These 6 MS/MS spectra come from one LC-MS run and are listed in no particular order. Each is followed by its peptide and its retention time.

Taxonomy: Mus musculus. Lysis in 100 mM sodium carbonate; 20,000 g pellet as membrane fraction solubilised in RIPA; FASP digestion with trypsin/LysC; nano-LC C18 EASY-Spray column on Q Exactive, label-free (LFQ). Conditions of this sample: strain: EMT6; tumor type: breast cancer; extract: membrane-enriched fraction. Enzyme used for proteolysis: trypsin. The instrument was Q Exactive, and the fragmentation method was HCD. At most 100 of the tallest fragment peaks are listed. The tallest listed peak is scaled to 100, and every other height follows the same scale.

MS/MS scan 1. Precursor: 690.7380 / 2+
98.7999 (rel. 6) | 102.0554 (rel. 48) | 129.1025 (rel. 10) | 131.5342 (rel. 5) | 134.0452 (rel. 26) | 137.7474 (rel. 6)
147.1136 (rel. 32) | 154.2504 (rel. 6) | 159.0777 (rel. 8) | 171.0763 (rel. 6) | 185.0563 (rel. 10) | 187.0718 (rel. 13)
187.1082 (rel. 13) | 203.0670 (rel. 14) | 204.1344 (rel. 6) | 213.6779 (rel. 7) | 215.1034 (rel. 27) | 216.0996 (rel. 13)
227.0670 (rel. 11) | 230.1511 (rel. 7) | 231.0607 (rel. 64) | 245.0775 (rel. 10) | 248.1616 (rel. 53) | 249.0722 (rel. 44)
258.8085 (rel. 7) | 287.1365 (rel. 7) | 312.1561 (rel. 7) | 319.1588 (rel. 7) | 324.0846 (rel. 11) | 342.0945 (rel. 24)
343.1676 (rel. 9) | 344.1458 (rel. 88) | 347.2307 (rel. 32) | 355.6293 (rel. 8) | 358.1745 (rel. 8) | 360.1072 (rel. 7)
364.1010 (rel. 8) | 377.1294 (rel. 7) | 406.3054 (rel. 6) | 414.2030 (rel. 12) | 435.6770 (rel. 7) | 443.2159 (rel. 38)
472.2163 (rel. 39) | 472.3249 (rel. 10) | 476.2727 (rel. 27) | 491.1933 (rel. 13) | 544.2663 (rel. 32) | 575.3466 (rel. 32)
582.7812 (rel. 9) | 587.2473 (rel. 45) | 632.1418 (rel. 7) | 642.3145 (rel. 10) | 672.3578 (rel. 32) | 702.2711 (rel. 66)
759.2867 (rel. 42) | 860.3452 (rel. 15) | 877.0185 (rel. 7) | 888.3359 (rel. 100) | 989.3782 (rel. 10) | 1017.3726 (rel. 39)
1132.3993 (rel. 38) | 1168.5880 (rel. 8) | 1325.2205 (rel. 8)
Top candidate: RDAEDDGEEDDD (99%)
Marked peaks: y(1)+ 134.0452, y(2)+ 249.0722, y(3)+ 364.1010, b(3)+ 343.1676, b(4)+ 472.2163, b(5)+ 587.2473, b(6)+ 702.2711, b(7)+ 759.2867, b(8)+ 888.3359, b(9)+ 1017.3726, b(10)+ 1132.3993, y(2)-H2O+ 231.0607, a(8)+ 860.3452, a(9)+ 989.3782, int(EDD-H2O) 342.0945, int(EDD) 360.1072, immonium E 102.0554
Elution time: 24.9 minutes

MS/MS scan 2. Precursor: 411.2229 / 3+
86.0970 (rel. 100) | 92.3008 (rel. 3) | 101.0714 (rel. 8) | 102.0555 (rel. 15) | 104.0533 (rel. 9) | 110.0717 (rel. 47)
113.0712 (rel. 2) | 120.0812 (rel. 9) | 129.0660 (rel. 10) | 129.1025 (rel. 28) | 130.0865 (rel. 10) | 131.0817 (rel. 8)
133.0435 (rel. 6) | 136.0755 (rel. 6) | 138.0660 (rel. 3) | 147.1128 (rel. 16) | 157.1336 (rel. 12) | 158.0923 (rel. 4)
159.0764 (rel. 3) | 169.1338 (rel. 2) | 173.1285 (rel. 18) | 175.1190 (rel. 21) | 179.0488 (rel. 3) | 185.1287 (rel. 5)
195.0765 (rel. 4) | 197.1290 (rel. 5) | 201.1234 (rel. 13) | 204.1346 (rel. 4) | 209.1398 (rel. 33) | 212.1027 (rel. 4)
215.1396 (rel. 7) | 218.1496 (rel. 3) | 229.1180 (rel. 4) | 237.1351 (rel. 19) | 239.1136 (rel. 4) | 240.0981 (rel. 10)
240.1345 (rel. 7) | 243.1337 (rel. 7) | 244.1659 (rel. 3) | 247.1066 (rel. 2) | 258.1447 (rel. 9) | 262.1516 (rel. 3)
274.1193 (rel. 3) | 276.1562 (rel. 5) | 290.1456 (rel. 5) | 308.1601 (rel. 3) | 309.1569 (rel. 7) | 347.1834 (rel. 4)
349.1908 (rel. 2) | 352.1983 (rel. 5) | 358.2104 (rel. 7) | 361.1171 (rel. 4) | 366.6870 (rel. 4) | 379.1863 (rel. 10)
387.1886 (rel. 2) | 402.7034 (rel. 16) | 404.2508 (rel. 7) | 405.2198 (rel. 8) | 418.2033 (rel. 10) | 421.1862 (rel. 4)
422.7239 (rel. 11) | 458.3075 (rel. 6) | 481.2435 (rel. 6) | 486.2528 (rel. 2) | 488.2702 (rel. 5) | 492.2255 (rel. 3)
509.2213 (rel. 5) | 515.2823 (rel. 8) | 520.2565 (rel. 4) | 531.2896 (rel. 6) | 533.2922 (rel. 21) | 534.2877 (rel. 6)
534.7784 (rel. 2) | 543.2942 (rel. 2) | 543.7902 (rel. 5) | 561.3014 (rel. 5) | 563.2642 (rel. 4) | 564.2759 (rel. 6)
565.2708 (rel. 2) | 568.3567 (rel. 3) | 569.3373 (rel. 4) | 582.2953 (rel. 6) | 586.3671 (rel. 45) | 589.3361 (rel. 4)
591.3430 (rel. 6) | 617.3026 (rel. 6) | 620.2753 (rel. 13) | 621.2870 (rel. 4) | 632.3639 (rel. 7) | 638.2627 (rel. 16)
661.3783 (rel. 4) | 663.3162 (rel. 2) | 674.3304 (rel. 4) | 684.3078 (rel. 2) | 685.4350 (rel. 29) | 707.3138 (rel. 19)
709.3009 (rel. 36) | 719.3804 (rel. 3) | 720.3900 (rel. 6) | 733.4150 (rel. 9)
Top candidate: QQLETVEKEK (99%)
Marked peaks: y(1)+ 147.1128, y(2)+ 276.1562, y(3)+ 404.2508, y(4)+ 533.2922, y(5)+ 632.3639, y(6)+ 733.4150, y(8)++ 488.2702, y(1)-H2O+ 129.1025, y(1)-NH3+ 130.0865, y(2)-H2O+ 258.1447, y(4)-H2O+ 515.2823, y(7)-H2O++ 422.7239, y(9)-H2O++ 543.2942, y(9)-NH3++ 543.7902, b(2)-H2O+ 239.1136, b(2)-NH3+ 240.0981, b(3)-H2O+ 352.1983, b(4)-H2O+ 481.2435, b(5)-H2O+ 582.2953, a(1)+ 101.0714, prec-H2O+++ 405.2198, int(EKE) 387.1886, int(VEKE) 486.2528, immonium L/I 86.0970, immonium E 102.0555
Elution time: 29.4 minutes

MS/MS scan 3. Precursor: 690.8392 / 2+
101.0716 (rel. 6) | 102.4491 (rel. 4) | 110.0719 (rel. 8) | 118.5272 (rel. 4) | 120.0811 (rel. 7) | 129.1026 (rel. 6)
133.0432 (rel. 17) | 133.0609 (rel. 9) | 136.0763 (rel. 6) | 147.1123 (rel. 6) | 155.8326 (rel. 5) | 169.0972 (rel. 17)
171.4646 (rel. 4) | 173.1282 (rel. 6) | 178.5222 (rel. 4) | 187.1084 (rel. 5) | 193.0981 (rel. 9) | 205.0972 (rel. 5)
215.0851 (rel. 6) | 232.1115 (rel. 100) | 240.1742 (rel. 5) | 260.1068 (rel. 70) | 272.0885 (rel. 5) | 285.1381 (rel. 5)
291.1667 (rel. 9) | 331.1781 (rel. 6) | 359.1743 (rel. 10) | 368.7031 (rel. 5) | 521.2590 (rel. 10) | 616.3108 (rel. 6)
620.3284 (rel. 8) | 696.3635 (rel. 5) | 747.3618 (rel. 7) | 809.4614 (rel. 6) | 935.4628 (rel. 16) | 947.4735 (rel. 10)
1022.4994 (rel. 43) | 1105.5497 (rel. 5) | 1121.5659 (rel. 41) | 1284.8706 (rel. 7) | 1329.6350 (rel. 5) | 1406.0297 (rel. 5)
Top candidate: C(+57.02)VVSSLDVTESGK (99%)
Marked peaks: y(1)+ 147.1123, y(3)+ 291.1667, y(5)+ 521.2590, y(6)+ 620.3284, y(9)+ 935.4628, y(10)+ 1022.4994, y(11)+ 1121.5659, b(2)+ 260.1068, b(3)+ 359.1743, y(1)-H2O+ 129.1026, y(2)-NH3+ 187.1084, a(1)+ 133.0432, a(2)+ 232.1115, a(3)+ 331.1781
Elution time: 65.6 minutes

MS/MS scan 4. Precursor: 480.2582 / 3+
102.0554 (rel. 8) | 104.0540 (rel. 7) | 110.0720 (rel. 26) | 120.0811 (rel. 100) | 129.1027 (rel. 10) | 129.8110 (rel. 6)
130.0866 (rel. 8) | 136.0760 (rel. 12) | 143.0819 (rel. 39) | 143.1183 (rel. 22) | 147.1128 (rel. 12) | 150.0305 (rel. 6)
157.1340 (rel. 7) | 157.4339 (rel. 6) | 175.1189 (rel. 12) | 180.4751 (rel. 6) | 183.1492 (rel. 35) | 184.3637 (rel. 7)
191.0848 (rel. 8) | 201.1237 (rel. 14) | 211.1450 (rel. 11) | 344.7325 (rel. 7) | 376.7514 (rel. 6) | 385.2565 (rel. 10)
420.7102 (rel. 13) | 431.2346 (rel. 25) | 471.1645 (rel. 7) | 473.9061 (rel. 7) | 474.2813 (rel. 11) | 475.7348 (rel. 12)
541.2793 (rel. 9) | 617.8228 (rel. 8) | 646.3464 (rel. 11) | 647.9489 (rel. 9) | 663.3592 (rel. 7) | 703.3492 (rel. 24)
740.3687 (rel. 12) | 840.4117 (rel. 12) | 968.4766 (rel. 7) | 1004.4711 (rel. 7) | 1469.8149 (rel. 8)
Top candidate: FPIIQHNDWLR (99%)
Marked peaks: y(1)+ 175.1189, y(3)+ 474.2813, y(5)+ 703.3492, y(6)+ 840.4117, y(6)++ 420.7102, y(7)+ 968.4766, y(8)++ 541.2793, y(10)++ 646.3464, y(10)+++ 431.2346, y(7)-H2O++ 475.7348, int(PI-CO) 183.1492, int(PI) 211.1450, immonium H 110.0720, immonium F 120.0811
Elution time: 87.9 minutes

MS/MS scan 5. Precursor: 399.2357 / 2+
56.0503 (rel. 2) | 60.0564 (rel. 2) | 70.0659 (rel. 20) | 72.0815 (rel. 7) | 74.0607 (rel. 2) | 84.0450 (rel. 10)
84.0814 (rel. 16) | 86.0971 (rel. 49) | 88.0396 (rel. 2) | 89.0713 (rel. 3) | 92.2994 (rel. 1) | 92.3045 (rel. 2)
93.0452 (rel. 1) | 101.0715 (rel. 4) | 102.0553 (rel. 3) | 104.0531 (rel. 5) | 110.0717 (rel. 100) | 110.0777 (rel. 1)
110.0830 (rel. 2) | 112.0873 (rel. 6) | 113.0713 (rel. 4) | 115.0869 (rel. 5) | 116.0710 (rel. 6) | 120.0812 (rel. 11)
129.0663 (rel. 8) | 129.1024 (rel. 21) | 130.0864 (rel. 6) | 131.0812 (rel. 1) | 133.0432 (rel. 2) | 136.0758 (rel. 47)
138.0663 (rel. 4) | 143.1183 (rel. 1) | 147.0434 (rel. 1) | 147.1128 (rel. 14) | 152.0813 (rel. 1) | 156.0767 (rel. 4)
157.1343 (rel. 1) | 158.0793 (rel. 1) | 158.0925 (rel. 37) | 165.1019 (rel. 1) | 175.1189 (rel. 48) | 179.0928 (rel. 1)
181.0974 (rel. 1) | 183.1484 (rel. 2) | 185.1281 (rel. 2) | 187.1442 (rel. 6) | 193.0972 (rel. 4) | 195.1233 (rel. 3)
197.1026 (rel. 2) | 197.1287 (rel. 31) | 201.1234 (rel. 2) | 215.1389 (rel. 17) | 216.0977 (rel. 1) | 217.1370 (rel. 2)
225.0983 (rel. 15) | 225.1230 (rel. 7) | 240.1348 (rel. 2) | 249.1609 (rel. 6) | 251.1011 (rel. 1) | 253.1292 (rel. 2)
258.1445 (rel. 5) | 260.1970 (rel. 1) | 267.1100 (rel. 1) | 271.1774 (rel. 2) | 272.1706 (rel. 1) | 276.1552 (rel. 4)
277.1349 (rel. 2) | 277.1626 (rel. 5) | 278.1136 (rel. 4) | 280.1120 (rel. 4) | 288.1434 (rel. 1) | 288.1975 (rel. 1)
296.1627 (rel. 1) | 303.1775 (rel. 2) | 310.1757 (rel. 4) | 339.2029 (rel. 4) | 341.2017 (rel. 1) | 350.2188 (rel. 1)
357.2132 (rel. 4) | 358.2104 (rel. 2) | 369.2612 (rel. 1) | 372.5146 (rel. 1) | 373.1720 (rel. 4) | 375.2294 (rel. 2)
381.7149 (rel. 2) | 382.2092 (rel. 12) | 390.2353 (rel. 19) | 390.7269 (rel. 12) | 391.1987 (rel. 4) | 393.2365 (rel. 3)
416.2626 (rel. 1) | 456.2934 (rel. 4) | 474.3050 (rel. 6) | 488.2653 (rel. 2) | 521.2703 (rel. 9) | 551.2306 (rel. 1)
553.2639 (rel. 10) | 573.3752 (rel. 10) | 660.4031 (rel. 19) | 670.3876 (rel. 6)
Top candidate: HSVVSIR (99%)
Marked peaks: y(1)+ 175.1189, y(2)+ 288.1975, y(3)+ 375.2294, y(4)+ 474.3050, y(5)+ 573.3752, y(6)+ 660.4031, b(2)+ 225.0983, y(1)-NH3+ 158.0925, y(2)-NH3+ 271.1774, y(3)-NH3+ 358.2104, y(4)-H2O+ 456.2934, b(6)-H2O++ 303.1775, a(2)+ 197.1026, prec-H2O++ 390.2353, prec-NH3++ 390.7269, int(SI) 201.1234, immonium V 72.0815, immonium L/I 86.0971, immonium H 110.0717, immonium R-NH3 112.0873
Elution time: 28.1 minutes

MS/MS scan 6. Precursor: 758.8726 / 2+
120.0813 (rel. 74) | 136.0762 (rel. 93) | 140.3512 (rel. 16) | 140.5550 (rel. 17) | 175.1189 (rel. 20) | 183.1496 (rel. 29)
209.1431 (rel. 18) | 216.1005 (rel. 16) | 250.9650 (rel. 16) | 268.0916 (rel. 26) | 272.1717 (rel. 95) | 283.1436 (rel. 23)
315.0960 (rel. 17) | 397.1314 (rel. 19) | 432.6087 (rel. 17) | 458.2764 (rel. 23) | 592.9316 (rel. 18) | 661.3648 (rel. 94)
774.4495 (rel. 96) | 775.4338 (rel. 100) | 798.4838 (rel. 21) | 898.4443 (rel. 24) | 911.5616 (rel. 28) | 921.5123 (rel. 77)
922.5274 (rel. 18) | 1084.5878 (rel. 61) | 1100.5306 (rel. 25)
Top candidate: DSTEYFIIFEPR (99%)
Marked peaks: y(1)+ 175.1189, y(2)+ 272.1717, y(5)+ 661.3648, y(6)+ 774.4495, y(7)+ 921.5123, y(8)+ 1084.5878, immonium F 120.0813, immonium Y 136.0762
Elution time: 123.7 minutes